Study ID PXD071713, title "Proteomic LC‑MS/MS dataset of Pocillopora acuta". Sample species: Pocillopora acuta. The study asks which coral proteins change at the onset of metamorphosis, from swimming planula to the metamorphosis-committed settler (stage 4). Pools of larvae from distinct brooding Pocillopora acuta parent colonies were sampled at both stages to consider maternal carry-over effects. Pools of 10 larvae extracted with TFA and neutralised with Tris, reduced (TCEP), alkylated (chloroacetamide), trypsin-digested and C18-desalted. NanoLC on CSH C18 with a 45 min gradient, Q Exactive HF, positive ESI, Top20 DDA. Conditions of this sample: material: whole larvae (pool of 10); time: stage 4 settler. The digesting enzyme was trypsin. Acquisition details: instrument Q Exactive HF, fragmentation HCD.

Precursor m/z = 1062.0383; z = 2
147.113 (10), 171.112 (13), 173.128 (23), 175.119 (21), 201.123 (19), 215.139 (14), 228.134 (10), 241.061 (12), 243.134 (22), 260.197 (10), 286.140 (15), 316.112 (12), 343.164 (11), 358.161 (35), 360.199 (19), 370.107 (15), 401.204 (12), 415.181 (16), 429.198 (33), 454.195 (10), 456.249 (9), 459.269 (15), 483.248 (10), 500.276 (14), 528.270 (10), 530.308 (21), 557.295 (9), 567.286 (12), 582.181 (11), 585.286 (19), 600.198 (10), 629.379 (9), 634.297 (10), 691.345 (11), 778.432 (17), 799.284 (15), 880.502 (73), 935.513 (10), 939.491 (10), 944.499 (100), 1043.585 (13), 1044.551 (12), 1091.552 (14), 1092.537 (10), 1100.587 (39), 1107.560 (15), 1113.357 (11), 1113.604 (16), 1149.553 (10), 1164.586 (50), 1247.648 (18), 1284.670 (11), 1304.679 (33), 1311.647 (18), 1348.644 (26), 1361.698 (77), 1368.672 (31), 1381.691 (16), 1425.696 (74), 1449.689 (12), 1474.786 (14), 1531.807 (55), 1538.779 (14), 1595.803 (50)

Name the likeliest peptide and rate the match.
LEDAVGLGGFGYPAM[Oxidation]VAVNAR (0.99)

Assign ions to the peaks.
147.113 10 unknown
171.112 13 internal AV
173.128 23 unknown
175.119 21 y1
201.123 19 unknown
215.139 14 a2
228.134 10 internal AVG
241.061 12 unknown
243.134 22 b2
260.197 10 unknown
286.140 15 internal DAV
316.112 12 internal EDA
343.164 11 internal DAVG
358.161 35 b3
360.199 19 y3
370.107 15 unknown
401.204 12 a4
415.181 16 internal EDAV
429.198 33 b4
454.195 10 unknown
456.249 9 unknown
459.269 15 y4
483.248 10 unknown
500.276 14 unknown
528.270 10 b5
530.308 21 y5
557.295 9 a6
567.286 12 unknown
582.181 11 unknown
585.286 19 b6
600.198 10 unknown
629.379 9 y6
634.297 10 unknown
691.345 11 unknown
778.432 17 unknown
799.284 15 unknown
880.502 73 y9-64
935.513 10 unknown
939.491 10 unknown
944.499 100 y9
1043.585 13 unknown
1044.551 12 unknown
1091.552 14 unknown
1092.537 10 unknown
1100.587 39 y11-64
1107.560 15 y10
1113.357 11 unknown
1113.604 16 unknown
1149.553 10 unknown
1164.586 50 y11
1247.648 18 y12-64
1284.670 11 unknown
1304.679 33 y13-64
1311.647 18 y12
1348.644 26 unknown
1361.698 77 y14-64
1368.672 31 y13
1381.691 16 unknown
1425.696 74 y14
1449.689 12 unknown
1474.786 14 y15-64
1531.807 55 y16-64
1538.779 14 y15
1595.803 50 y16

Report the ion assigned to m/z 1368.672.
Ion y13 is the peak at m/z 1368.672: the last 13 residues (GFGYPAMVAVNAR), charge 1+.

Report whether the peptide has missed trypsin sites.
The peptide contains none.